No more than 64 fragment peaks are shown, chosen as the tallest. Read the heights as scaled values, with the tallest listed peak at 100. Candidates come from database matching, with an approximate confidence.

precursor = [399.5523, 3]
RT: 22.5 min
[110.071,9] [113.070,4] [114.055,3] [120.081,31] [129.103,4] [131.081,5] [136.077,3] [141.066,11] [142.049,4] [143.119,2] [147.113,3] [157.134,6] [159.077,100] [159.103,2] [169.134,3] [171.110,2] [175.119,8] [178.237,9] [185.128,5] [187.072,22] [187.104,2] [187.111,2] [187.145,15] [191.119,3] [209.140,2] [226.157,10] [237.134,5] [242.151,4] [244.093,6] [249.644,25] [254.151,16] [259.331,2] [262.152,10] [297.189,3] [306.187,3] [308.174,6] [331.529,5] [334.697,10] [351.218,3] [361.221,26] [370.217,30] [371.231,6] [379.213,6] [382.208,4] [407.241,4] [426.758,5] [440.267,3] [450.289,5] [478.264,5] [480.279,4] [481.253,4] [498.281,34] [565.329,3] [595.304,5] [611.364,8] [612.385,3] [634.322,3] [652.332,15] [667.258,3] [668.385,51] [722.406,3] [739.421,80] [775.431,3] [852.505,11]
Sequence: DAGTIAGLHVSR
Confidence in the match: 99%
Formula: C50H85N17O17; Mass error: +3.5 ppm; Intensity explained: 70%; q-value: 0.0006; Neutral mass: 1195.635 Da; Order not shown by the fragments: D1-A2
Peak labels: 159.077 = a2 | 739.421 = y7 | 668.385 = y6 | 498.281 = y4 | 370.217 = y7²⁺ | 361.221 = y3 | 249.644 = y4²⁺ | 187.072 = b2 | 852.505 = y8 | 334.697 = y6²⁺ | 262.152 = y2 | 110.071 = immonium H | 175.119 = y1 | 611.364 = y5 | 308.174 = GLH internal | 157.134 = IA-CO internal | 379.213 = AGLH internal | 244.093 = b3 | 185.128 = IA internal | 426.758 = y8²⁺ | 237.134 = HV internal | 242.151 = IAG internal | 481.253 = y4-NH3 | 407.241 = GLHV internal | 306.187 = y5²⁺ | 209.140 = HV-CO internal

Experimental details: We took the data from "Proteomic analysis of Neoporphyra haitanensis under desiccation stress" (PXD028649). The sample derives from Pyropia haitanensis. Peptides were produced with trypsin as the protease. Spectra from Orbitrap Fusion Lumos, fragmentation method HCD.